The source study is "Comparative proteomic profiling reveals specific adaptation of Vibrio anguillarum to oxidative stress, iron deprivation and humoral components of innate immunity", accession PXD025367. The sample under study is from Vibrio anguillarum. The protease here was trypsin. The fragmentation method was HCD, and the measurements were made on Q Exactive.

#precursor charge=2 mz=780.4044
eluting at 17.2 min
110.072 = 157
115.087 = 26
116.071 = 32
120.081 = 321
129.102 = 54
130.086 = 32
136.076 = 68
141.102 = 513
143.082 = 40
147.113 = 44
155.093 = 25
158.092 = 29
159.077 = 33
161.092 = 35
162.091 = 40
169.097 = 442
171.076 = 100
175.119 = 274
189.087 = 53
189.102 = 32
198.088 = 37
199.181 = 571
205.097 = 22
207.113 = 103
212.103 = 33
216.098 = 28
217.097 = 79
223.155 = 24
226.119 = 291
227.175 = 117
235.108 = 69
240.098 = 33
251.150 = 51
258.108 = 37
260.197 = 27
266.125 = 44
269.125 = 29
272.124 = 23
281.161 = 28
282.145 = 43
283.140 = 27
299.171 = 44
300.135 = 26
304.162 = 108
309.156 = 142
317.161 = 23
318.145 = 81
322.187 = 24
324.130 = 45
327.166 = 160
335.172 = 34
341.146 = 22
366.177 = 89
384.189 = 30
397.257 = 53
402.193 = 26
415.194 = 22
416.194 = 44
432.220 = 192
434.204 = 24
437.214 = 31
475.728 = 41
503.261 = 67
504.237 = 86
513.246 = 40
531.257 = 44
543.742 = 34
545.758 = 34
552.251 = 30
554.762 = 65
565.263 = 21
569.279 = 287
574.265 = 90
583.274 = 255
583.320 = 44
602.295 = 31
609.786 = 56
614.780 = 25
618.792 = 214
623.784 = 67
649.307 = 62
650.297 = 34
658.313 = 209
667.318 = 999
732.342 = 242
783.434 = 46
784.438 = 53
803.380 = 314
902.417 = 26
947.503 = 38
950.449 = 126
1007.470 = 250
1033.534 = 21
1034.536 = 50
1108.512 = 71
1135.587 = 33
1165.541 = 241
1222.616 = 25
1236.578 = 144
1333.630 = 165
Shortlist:
1. LIPAGTGFAYHQER, probability 0.99
Modifications: none | Precursor mass error: +3.2 ppm | Intensity explained: 75% | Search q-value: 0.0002 | Source protein: DNA-directed RNA polymerase subunit beta' (rpoC, A0A191W0Z3) | Location: 1355-1368 | Organism: Vibrio anguillarum | Measured neutral mass: 1558.794 Da | Order not shown by the fragments: none
Fragment matches:
110.07  imm. H
120.08  imm. F
136.08  imm. Y
141.10  int. PA-CO
158.09  y1-NH3
159.08  int. GT
169.10  int. PA
175.12  y1
198.09  int. GTG-H2O
199.18  a2
205.10  int. GF
216.10  int. GTG
226.12  int. PAG
227.18  b2
240.10  int. QE-H2O
258.11  int. QE
266.13  int. HQ
304.16  y2
327.17  int. PAGT
384.19  int. PAGTG
415.19  y3-NH3
432.22  y3
475.73  y7++
504.24  y8++
531.26  int. PAGTGF
545.76  y9-H2O++
552.25  y4-NH3
554.76  y9++
569.28  y4
574.27  y10-H2O++
583.27  y10++
609.79  y11-H2O++
618.79  y11++
658.31  y12-H2O++
667.32  y12++
732.34  y5
803.38  y6
950.45  y7
1007.47  y8
1108.51  y9
1165.54  y10
1236.58  y11
1333.63  y12
Likely also present: FSTSTSYSLGEHLK/2 at m/z 778.88, with y1 147.11, b2 235.11, y2 260.20, y3 397.26, y5 583.32, y7 783.43, y9 1033.53